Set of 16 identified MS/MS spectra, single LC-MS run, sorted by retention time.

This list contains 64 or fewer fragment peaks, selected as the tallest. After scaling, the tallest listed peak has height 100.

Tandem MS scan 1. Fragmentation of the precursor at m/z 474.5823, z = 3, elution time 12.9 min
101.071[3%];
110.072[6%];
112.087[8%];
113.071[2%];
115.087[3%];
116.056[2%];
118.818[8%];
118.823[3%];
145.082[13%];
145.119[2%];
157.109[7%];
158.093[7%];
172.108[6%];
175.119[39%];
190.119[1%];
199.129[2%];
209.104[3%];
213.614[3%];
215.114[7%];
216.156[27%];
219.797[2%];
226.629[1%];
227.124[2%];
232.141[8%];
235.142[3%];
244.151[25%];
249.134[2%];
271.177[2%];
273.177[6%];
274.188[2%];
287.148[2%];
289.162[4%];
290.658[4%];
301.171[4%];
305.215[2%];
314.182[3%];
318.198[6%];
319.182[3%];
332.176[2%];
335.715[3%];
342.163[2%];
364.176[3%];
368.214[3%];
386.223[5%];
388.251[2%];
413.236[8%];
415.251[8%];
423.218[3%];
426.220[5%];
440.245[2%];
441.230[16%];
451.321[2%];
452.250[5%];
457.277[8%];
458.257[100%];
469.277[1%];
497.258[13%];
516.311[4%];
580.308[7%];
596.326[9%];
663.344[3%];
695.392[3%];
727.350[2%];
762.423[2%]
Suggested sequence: (tmtpro)-M(ox)QM(ox)VVAHGGR 0.99
Mass error: +0.8 ppm
Peaks accounted for:
* 101.071 = imm Q
* 110.072 = imm H
* 112.087 = imm R-17
* 145.082 = y3(2+)
* 157.109 = y1-18
* 158.093 = y1-17
* 175.119 = y1
* 213.614 = y4(2+)
* 215.114 = y2-17
* 232.141 = y2
* 249.134 = y5(2+)
* 289.162 = y3
* 305.215 = whole tag
* 426.220 = y4
* 452.250 = b1
* 497.258 = y5
* 516.311 = b2-64
* 580.308 = b2
* 596.326 = y6
* 663.344 = b3-64
* 695.392 = y7
* 727.350 = b3

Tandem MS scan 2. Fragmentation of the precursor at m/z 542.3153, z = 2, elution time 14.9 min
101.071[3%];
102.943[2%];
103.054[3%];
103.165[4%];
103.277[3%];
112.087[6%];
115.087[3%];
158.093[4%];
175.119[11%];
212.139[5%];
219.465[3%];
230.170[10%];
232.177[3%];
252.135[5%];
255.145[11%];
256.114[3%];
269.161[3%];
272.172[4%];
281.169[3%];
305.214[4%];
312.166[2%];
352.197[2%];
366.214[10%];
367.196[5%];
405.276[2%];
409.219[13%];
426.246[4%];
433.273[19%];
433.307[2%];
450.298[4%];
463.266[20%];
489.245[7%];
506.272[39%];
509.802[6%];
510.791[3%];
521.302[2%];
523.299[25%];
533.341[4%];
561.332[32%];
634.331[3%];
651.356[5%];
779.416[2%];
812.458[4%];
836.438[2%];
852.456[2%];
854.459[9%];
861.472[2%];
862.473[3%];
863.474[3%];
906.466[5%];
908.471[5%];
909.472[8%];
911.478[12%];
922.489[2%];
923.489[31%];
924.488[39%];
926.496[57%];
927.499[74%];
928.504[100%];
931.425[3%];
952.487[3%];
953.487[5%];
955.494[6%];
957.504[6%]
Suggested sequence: (tmtpro)-QQPPGPR 0.99
Mass error: +0.3 ppm
Peaks accounted for:
* 101.071 = imm Q
* 112.087 = imm R-17
* 158.093 = y1-17
* 175.119 = y1
* 252.135 = int. PPG
* 255.145 = y2-17
* 272.172 = y2
* 305.214 = whole tag
* 312.166 = y3-17
* 405.276 = a1
* 409.219 = y4-17
* 426.246 = y4
* 433.273 = b1
* 506.272 = y5-17
* 523.299 = y5
* 533.341 = a2
* 561.332 = b2
* 634.331 = y6-17
* 651.356 = y6
* 812.458 = b5

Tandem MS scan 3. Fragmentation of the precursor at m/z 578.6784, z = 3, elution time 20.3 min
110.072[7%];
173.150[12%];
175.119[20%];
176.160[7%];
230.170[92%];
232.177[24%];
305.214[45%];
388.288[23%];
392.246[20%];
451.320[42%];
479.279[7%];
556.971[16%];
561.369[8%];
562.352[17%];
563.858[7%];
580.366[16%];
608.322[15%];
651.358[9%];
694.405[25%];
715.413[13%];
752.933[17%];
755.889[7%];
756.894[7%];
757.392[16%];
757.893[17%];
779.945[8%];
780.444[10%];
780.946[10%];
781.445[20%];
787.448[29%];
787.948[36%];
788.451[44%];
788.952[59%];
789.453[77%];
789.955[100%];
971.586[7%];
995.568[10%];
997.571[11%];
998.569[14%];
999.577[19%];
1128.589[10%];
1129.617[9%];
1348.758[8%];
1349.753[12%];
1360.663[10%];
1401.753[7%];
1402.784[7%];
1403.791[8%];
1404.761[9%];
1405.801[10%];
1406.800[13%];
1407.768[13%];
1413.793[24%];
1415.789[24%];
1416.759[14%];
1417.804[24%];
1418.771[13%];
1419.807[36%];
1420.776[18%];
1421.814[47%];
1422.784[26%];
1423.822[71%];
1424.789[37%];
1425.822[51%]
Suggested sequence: (tmtpro)-SSEK(tmtpro)NEK(tmtpro) 0.90
Mass error: -0.4 ppm
Peaks accounted for:
* 305.214 = whole tag
* 392.246 = b1
* 451.320 = y1
* 479.279 = b2
* 562.352 = y2-18
* 563.858 = y4(2+)
* 580.366 = y2
* 608.322 = b3
* 694.405 = y3

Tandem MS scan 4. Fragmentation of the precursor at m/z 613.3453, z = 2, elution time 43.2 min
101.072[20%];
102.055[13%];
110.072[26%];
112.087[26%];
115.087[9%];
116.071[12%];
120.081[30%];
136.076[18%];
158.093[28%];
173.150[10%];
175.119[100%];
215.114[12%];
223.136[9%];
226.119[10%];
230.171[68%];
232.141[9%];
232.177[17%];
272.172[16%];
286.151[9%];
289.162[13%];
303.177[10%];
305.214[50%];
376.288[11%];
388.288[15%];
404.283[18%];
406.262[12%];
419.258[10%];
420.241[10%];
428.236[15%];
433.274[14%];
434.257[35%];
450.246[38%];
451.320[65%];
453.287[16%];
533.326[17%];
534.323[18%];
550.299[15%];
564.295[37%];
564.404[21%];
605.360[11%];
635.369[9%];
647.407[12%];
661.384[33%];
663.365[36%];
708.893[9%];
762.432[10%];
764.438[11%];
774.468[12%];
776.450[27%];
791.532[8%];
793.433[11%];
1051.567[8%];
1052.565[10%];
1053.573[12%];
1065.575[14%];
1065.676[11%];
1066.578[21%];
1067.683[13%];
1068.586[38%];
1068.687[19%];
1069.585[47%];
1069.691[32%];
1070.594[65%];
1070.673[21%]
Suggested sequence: (tmtpro)-QTLEFAGR 0.99
Mass error: -2.2 ppm
Peaks accounted for:
* 101.072 = imm Q
* 102.055 = imm E
* 112.087 = imm R-17
* 120.081 = imm F
* 158.093 = y1-17
* 175.119 = y1
* 215.114 = y2-17
* 232.141 = y2
* 286.151 = y3-17
* 303.177 = y3
* 305.214 = whole tag
* 433.274 = b1
* 450.246 = y4
* 534.323 = b2
* 647.407 = b3
* 776.450 = b4
* 793.433 = y7
* 1051.567 = b7
* 1052.565 = b7+i
* 1053.573 = b7+2i

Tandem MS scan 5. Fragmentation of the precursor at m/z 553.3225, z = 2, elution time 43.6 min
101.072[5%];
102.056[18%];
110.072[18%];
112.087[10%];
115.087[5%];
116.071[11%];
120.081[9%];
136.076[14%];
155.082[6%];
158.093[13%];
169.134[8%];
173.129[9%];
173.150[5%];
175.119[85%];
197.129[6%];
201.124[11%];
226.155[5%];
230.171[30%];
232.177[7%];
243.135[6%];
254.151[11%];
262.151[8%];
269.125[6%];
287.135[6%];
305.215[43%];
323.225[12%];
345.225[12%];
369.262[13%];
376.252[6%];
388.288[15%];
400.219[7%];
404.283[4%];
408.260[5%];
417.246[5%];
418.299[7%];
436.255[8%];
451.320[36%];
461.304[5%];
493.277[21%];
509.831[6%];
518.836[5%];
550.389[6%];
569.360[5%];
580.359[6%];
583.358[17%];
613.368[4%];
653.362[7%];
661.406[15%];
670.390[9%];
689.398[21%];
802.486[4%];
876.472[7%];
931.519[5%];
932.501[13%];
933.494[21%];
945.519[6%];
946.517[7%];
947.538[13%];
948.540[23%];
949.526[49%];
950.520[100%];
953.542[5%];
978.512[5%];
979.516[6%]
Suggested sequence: (tmtpro)-MGPVLER 0.98
Mass error: +1.7 ppm
Peaks accounted for:
* 102.056 = imm E
* 112.087 = imm R-17
* 158.093 = y1-17
* 175.119 = y1
* 254.151 = int. GPV
* 287.135 = y2-17
* 305.215 = whole tag
* 400.219 = y3-17
* 408.260 = a1
* 417.246 = y3
* 436.255 = b1
* 493.277 = b2
* 613.368 = y5
* 653.362 = y6-17
* 661.406 = a4
* 670.390 = y6
* 689.398 = b4
* 802.486 = b5
* 931.519 = b6

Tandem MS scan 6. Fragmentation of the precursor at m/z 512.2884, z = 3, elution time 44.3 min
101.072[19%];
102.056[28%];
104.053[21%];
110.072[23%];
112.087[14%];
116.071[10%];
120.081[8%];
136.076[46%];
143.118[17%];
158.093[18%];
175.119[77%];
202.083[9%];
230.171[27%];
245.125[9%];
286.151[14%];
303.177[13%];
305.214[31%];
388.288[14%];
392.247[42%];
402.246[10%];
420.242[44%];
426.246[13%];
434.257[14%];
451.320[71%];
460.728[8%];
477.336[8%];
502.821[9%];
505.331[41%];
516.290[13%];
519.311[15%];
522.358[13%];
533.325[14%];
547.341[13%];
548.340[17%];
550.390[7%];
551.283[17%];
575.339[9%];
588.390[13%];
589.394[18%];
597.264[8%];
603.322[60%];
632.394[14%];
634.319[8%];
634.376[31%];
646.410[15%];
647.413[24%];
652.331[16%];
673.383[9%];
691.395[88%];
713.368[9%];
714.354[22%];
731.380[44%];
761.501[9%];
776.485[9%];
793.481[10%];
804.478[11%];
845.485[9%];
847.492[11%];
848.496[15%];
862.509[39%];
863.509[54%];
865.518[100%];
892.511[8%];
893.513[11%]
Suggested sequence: (tmtpro)-SLEGLQSNVQR 0.99
Mass error: -0.1 ppm
Peaks accounted for:
* 101.072 = imm Q
* 102.056 = imm E
* 112.087 = imm R-17
* 158.093 = y1-17
* 175.119 = y1
* 286.151 = y2-17
* 303.177 = y2
* 305.214 = whole tag
* 392.247 = b1
* 402.246 = y3
* 477.336 = a2
* 505.331 = b2
* 516.290 = y4
* 603.322 = y5
* 634.376 = b3
* 673.383 = b4-18
* 691.395 = b4
* 713.368 = y6-18
* 714.354 = y6-17
* 731.380 = y6
* 776.485 = a5
* 804.478 = b5

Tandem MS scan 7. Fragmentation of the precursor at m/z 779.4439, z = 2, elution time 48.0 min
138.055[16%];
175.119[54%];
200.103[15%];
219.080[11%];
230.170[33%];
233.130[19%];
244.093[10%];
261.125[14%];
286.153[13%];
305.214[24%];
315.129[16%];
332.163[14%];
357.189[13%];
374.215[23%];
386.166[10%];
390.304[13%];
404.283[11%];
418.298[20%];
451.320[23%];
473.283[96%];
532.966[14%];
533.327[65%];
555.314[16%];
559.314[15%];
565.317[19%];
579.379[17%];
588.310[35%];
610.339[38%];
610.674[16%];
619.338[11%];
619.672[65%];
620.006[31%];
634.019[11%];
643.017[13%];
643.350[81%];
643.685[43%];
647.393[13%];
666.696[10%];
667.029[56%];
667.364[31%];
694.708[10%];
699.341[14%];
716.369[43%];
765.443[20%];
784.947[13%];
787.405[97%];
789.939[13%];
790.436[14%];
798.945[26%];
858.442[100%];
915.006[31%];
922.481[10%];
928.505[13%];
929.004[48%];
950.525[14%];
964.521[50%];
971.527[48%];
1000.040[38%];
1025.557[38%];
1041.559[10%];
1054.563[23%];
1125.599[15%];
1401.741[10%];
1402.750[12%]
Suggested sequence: (tmtpro)-IDPYGEGAK(tmtpro) 0.90
Mass error: +2.4 ppm
Peaks accounted for:
* 305.214 = whole tag
* 390.304 = a1
* 418.298 = b1
* 451.320 = y1
* 533.327 = b2
* 579.379 = y3
* 765.443 = y5
* 928.505 = y6
* 1025.557 = y7

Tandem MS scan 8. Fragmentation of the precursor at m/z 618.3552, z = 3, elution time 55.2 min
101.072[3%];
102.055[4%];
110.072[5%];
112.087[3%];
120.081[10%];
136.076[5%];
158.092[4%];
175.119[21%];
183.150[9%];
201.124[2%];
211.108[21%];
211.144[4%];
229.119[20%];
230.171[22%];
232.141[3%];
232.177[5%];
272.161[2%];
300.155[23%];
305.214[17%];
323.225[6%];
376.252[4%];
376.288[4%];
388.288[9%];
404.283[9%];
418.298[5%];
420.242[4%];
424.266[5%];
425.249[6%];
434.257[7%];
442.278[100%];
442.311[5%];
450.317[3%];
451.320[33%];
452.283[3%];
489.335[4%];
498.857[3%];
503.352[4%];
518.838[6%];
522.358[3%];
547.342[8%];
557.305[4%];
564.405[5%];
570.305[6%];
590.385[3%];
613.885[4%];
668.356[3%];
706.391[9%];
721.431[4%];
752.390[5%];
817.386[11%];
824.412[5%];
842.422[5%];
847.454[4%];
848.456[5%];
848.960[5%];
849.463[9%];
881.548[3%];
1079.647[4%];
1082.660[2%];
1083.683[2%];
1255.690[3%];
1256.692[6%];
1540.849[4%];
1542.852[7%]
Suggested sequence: (tmtpro)-K(tmtpro)LADMEDPIGR 0.99
Mass error: +3.5 ppm
Peaks accounted for:
* 102.055 = imm E
* 112.087 = imm R-17
* 158.092 = y1-17
* 175.119 = y1
* 232.141 = y2
* 300.155 = int. LAD
* 305.214 = whole tag
* 424.266 = y4-18
* 425.249 = y4-17
* 442.278 = y4
* 518.838 = b4(2+)
* 557.305 = y5
* 706.391 = b7(2+)
* 817.386 = y7

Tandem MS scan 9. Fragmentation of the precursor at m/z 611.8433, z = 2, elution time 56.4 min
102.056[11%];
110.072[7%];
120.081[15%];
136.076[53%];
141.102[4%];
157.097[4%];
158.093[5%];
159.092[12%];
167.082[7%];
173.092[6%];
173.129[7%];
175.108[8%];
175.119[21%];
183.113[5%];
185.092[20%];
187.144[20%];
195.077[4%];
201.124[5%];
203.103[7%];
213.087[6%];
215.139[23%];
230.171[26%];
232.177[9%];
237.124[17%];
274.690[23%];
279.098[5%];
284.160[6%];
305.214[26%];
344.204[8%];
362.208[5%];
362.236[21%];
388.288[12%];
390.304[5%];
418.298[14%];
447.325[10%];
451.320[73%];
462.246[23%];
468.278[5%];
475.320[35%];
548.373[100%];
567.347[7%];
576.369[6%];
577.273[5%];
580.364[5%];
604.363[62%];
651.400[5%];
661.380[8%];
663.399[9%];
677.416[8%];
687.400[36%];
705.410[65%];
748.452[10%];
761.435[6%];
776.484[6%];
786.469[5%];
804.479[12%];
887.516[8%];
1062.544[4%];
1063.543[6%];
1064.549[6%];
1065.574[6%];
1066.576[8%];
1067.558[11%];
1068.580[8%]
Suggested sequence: (tmtpro)-LVEDTWR 0.90
Mass error: +3.4 ppm
Peaks accounted for:
* 102.056 = imm E
* 158.093 = y1-17
* 159.092 = imm W
* 175.119 = y1
* 305.214 = whole tag
* 390.304 = a1
* 418.298 = b1
* 462.246 = y3
* 577.273 = y4
* 761.435 = b4
Further peaks fit a co-eluting peptide: (tmtpro)-GIETVTTYDPK(tmtpro) (3+, m/z 611.35): y1 451.320, b2 475.320, y2 548.373, b3 604.363, y3 663.399, b4 705.410, b5 804.479

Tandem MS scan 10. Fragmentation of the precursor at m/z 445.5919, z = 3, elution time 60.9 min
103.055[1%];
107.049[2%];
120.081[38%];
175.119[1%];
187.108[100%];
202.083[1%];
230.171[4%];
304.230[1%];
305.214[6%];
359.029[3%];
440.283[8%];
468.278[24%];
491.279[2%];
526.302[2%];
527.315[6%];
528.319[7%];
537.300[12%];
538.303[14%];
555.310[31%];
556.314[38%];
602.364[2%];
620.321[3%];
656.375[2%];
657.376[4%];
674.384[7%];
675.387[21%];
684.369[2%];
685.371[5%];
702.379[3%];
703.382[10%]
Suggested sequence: (tmtpro)-ADEISNIIR 0.90
Mass error: +0.9 ppm
Peaks accounted for:
* 175.119 = y1
* 305.214 = whole tag
* 491.279 = b2
* 602.364 = y5
* 620.321 = b3

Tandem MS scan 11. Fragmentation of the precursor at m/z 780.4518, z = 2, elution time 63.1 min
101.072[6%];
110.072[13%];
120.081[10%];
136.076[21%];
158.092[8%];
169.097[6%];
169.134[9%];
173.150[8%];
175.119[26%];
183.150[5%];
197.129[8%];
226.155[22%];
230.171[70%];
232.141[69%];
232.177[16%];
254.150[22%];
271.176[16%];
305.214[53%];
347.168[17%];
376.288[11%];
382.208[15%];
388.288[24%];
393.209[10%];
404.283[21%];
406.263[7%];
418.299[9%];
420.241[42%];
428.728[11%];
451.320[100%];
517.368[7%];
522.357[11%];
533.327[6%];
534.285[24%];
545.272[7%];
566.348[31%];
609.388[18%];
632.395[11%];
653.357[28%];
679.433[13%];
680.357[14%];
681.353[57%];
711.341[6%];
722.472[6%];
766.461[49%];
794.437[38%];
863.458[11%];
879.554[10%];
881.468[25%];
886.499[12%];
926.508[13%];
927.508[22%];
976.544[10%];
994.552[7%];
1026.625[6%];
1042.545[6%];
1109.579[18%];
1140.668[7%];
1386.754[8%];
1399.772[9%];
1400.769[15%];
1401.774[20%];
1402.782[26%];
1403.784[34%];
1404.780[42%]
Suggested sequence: (tmtpro)-DNFISIDK(tmtpro) 0.99
Mass error: +2.5 ppm
Peaks accounted for:
* 120.081 = imm F
* 305.214 = whole tag
* 420.241 = b1
* 451.320 = y1
* 534.285 = b2
* 566.348 = y2
* 653.357 = a3
* 679.433 = y3
* 681.353 = b3
* 766.461 = y4
* 794.437 = b4
* 863.458 = b5-18
* 879.554 = y5
* 881.468 = b5
* 976.544 = b6-18
* 994.552 = b6
* 1026.625 = y6
* 1109.579 = b7
* 1140.668 = y7

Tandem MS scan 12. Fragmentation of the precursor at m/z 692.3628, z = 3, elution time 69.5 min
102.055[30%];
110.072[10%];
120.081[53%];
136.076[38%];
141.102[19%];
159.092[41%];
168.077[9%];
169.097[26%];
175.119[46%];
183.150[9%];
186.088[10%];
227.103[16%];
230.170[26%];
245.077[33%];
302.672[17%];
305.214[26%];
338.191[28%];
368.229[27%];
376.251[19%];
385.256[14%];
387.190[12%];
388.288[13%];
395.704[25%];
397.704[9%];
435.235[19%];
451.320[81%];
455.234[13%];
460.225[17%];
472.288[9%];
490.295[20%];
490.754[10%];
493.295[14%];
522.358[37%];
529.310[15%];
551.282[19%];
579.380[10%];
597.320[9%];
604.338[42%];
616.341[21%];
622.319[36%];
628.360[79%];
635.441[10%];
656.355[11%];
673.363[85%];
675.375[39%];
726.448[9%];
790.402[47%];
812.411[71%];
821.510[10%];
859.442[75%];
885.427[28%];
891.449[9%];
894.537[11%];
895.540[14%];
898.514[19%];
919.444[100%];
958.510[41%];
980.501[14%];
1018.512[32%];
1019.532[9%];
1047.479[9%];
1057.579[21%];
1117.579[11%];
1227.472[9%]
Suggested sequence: (tmtpro)-ANNADEVVVWGSGSPLR 0.90
Mass error: -4.9 ppm
Peaks accounted for:
* 102.055 = imm E
* 159.092 = imm W
* 175.119 = y1
* 186.088 = int. NA
* 245.077 = int. DE
* 305.214 = whole tag
* 368.229 = y3-17
* 376.251 = b1
* 385.256 = y3
* 472.288 = y4
* 490.295 = b2
* 529.310 = y5
* 604.338 = b3
* 616.341 = y6
* 673.363 = y7
* 675.375 = b4
* 790.402 = b5
* 859.442 = y8
* 891.449 = a6
* 919.444 = b6
* 958.510 = y9
* 1018.512 = b7
* 1057.579 = y10
* 1117.579 = b8
Further peaks fit a co-eluting peptide: (tmtpro)-YETNPALYGELAK(tmtpro) (3+, m/z 693.06): y1 451.320, y2 522.358, b2 597.320, y3 635.441, b4 812.411, y5 821.510, b6 980.501

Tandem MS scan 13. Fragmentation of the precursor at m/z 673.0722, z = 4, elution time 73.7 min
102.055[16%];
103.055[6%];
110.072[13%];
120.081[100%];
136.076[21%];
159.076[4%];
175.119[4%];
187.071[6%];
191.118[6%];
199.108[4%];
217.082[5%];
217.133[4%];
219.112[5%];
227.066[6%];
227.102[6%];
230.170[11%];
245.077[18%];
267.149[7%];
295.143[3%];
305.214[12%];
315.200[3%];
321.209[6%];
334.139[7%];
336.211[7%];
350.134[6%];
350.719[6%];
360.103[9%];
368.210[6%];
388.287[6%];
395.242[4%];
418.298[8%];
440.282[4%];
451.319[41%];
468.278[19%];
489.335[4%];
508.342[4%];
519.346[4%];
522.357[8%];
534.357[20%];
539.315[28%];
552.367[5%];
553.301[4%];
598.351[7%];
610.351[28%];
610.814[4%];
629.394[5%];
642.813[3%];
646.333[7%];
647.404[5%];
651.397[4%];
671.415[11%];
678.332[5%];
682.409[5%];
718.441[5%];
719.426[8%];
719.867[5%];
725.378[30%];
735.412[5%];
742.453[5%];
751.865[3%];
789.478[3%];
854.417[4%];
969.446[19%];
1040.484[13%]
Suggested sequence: (tmtpro)-YAADEDAFFADYAEAHM(ox)K(tmtpro) 0.99
Mass error: -2.5 ppm
Peaks accounted for:
* 102.055 = imm E
* 110.072 = imm H
* 120.081 = imm F
* 136.076 = imm Y
* 159.076 = int. AD-28
* 187.071 = int. AD
* 191.118 = int. AF-28
* 217.082 = int. DE-28
* 219.112 = int. AF
* 227.066 = int. DE-18
* 245.077 = int. DE
* 267.149 = int. FF-28
* 295.143 = int. FF
* 305.214 = whole tag
* 334.139 = int. DAF
* 336.211 = y3-64(2+)
* 350.134 = int. ADY
* 360.103 = int. DED
* 368.210 = y3(2+)
* 440.282 = a1
* 451.319 = y1
* 468.278 = b1
* 534.357 = y2-64
* 539.315 = b2
* 598.351 = y2
* 610.351 = b3
* 610.814 = y8-64(2+)
* 642.813 = y8(2+)
* 646.333 = y9-64(2+)
* 671.415 = y3-64
* 678.332 = y9(2+)
* 719.867 = y10-64(2+)
* 725.378 = b4
* 735.412 = y3
* 742.453 = y4-64
* 751.865 = y10(2+)
* 854.417 = b5
* 969.446 = b6
* 1040.484 = b7

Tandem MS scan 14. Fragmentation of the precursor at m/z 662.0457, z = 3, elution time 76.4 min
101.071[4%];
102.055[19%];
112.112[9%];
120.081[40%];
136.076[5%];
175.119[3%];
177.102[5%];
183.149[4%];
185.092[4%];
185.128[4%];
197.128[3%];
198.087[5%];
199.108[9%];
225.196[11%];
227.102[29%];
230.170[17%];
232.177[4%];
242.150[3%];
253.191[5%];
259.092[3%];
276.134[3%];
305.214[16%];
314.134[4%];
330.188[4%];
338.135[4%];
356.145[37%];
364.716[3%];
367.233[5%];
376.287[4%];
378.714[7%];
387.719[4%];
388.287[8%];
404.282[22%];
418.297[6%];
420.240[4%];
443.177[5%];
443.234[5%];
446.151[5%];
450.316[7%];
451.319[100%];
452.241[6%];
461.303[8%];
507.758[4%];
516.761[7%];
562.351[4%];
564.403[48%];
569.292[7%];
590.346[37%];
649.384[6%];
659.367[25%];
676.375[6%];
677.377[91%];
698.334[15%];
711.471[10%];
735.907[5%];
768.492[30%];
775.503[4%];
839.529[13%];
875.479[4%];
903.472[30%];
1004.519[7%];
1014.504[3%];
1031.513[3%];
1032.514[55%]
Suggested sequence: (tmtpro)-VGESPEEIAGFLK(tmtpro) 0.99
Mass error: -1.1 ppm
Peaks accounted for:
* 102.055 = imm E
* 120.081 = imm F
* 185.092 = int. SP
* 185.128 = int. IA
* 199.108 = int. PE-28
* 227.102 = int. PE
* 242.150 = int. IAG
* 259.092 = int. EE
* 276.134 = int. AGF
* 305.214 = whole tag
* 314.134 = int. ESP
* 338.135 = int. PEE-18
* 356.145 = int. PEE
* 376.287 = a1
* 404.282 = b1
* 443.177 = int. ESPE
* 451.319 = y1
* 461.303 = b2
* 562.351 = a3
* 564.403 = y2
* 590.346 = b3
* 649.384 = a4
* 659.367 = b4-18
* 677.377 = b4
* 711.471 = y3
* 768.492 = y4
* 839.529 = y5
* 875.479 = a6
* 903.472 = b6
* 1004.519 = a7
* 1014.504 = b7-18
* 1032.514 = b7

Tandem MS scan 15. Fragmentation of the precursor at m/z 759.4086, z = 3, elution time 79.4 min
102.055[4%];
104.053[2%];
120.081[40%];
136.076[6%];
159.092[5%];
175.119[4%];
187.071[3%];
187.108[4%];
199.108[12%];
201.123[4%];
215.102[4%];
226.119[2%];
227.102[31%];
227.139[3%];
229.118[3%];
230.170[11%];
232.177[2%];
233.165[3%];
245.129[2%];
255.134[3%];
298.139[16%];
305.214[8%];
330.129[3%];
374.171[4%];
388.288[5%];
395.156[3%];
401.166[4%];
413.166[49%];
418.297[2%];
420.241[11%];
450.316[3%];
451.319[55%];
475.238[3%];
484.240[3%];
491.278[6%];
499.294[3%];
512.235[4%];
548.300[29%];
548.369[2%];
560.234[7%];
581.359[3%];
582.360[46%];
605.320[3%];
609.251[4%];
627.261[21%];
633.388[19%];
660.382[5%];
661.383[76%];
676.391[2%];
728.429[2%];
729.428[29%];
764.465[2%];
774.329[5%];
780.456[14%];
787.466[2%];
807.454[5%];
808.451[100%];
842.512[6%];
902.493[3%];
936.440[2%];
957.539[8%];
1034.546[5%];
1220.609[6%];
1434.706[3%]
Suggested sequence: (tmtpro)-DAGIFPEADVDLFMK(tmtpro) 0.99
Mass error: -0.7 ppm
Peaks accounted for:
* 102.055 = imm E
* 104.053 = imm M
* 120.081 = imm F
* 187.071 = int. AD
* 187.108 = int. DV-28
* 199.108 = int. PE-28
* 201.123 = int. DL-28
* 215.102 = int. DV
* 227.102 = int. PE
* 229.118 = int. DL
* 245.129 = int. FP
* 298.139 = int. PEA
* 305.214 = whole tag
* 330.129 = int. DVD
* 374.171 = int. FPE
* 401.166 = int. ADVD
* 413.166 = int. PEAD
* 420.241 = b1
* 451.319 = y1
* 491.278 = b2
* 512.235 = int. PEADV
* 548.300 = b3
* 582.360 = y2
* 627.261 = int. PEADVD
* 633.388 = a4
* 661.383 = b4
* 729.428 = y3
* 780.456 = a5
* 808.451 = b5
* 842.512 = y4
* 957.539 = y5
* 1034.546 = b7
* 1220.609 = b9
* 1434.706 = b11

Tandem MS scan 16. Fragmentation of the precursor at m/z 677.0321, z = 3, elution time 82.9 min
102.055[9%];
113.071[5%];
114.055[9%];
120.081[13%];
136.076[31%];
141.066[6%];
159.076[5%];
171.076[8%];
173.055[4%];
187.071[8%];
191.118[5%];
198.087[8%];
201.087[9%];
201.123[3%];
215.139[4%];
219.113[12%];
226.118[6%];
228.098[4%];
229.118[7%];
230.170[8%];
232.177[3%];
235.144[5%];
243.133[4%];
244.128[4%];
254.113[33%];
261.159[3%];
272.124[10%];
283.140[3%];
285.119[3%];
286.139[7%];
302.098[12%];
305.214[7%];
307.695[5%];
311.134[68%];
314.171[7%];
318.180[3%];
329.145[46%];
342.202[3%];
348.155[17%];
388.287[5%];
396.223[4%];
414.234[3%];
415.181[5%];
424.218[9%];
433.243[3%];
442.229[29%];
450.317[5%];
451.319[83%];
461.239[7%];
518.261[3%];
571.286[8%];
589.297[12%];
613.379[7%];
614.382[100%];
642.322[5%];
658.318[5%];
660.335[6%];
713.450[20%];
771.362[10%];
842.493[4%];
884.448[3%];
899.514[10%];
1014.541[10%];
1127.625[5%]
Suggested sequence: (ac)-AGTGLFAEILDGEVYK(tmtpro) 0.99
Mass error: +0.2 ppm
Peaks accounted for:
* 102.055 = imm E
* 114.055 = b1
* 120.081 = imm F
* 136.076 = imm Y
* 141.066 = int. GT-18
* 159.076 = int. GT
* 171.076 = b2
* 173.055 = int. DG
* 187.071 = int. GE
* 191.118 = int. FA-28
* 201.087 = int. AE
* 201.123 = int. LD-28
* 215.139 = int. EI-28
* 219.113 = int. FA
* 229.118 = int. LD
* 243.133 = int. EI
* 244.128 = a3
* 254.113 = b3-18
* 261.159 = int. LF
* 272.124 = b3
* 286.139 = int. LDG
* 302.098 = int. DGE
* 305.214 = whole tag
* 307.695 = y2(2+)
* 311.134 = b4-18
* 314.171 = int. AEI
* 318.180 = int. GLF
* 329.145 = b4
* 342.202 = int. ILD
* 348.155 = int. FAE
* 414.234 = a5
* 415.181 = int. LDGE
* 424.218 = b5-18
* 442.229 = b5
* 451.319 = y1
* 461.239 = int. LFAE
* 571.286 = b6-18
* 589.297 = b6
* 614.382 = y2
* 642.322 = b7-18
* 660.335 = b7
* 713.450 = y3
* 771.362 = b8-18
* 842.493 = y4
* 884.448 = b9-18
* 899.514 = y5
* 1014.541 = y6
* 1127.625 = y7

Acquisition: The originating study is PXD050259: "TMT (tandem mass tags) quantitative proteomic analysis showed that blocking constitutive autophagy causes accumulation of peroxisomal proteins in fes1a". The sample under study is from Arabidopsis thaliana. The study asks how autophagy contributes to acquired thermotolerance in Arabidopsis lacking the HSP70 co-chaperone FES1a. atg7 and atg7 fes1a seedlings were heat-acclimated, exposed to lethal heat stress and allowed to recover for 24 h, with unstressed seedlings as controls, in three biological replicates. Proteomes were compared by TMT quantitative proteomics. The sample: material: seedlings; medium: MS solid medium. Proteolysis: trypsin. The peptide ions were fragmented by HCD; the mass spectrometer was Q Exactive HF.